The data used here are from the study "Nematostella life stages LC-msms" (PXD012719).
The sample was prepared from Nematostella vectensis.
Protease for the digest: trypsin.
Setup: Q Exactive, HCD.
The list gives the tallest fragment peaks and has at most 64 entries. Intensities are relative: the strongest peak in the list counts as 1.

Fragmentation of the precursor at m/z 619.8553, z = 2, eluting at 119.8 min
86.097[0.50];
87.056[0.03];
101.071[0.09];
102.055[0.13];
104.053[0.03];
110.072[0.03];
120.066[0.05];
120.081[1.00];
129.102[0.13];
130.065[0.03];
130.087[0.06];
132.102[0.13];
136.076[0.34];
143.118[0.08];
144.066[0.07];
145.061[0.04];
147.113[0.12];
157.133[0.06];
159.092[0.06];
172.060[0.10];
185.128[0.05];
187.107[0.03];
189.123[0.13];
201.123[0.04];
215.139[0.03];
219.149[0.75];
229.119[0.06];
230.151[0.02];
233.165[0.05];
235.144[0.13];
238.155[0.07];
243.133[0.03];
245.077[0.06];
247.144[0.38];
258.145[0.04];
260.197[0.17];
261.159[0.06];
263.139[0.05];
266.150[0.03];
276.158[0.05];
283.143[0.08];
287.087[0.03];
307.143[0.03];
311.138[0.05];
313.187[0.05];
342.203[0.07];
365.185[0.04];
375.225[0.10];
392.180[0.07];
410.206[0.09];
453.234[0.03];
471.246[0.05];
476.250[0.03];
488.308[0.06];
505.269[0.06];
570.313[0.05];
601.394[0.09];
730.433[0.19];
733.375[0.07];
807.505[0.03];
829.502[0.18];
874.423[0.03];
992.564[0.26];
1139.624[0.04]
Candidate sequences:
  VFYVELLDIK [0.99]
Modifications: none | Theoretical neutral mass: 1237.6958 Da | Error: +0.2 ppm | Explained intensity: 75% | Protein: peptidylprolyl isomerase (NEMVEDRAFT_v1g162983, A7RUV7) | Protein positions: 130-139 | Measured neutral mass: 1237.696 Da
Peak labels: 86.097 (L/I immonium), 102.055 (E immonium), 120.081 (F immonium), 129.102 (y1-H2O), 130.087 (y1-NH3), 136.076 (Y immonium), 147.113 (y1), 201.123 (int VE-CO), 215.139 (int EL-CO), 219.149 (a2), 229.119 (int VE), 235.144 (int YV-CO), 243.133 (int EL), 247.144 (b2), 260.197 (y2), 263.139 (int YV), 283.143 (int FY-CO), 311.138 (int FY), 342.203 (int VEL), 375.225 (y3), 392.180 (int YVE), 410.206 (b3), 471.246 (int ELLD), 488.308 (y4), 505.269 (int YVEL), 601.394 (y5), 730.433 (y6), 829.502 (y7), 992.564 (y8), 1139.624 (y9)